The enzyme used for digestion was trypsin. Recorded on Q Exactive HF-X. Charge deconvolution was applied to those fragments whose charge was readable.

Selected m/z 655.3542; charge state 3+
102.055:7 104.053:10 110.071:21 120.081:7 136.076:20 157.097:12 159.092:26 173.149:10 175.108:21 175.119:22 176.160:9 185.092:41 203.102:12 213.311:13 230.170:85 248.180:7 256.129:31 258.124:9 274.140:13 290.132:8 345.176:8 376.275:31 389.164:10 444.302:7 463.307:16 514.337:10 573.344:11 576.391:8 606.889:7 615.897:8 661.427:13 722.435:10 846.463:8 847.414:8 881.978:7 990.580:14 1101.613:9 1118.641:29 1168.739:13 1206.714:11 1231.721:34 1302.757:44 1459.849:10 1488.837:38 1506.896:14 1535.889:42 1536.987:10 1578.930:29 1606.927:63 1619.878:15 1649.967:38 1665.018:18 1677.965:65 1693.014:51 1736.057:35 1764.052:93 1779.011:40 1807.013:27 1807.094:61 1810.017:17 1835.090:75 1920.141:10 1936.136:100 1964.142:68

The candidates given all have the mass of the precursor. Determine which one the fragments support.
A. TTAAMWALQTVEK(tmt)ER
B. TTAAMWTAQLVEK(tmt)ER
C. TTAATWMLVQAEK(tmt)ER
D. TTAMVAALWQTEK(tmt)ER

Result: A, TTAAMWALQTVEK(tmt)ER.

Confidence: firm
Identified fragments: y1 175.119 | y6 990.580 | y7 1118.641 | y8 1231.721 | y9 1302.757 | y10 1488.837 | y11 1619.878 | b2 203.102 | b3 274.140 | b4 345.176 | y7-17 1101.613 | b2-18 185.092 | b3-18 256.129 | a2 175.108 | internal AMW 389.164 | immonium E 102.055 | immonium M 104.053 | immonium W 159.092 | whole tag 230.170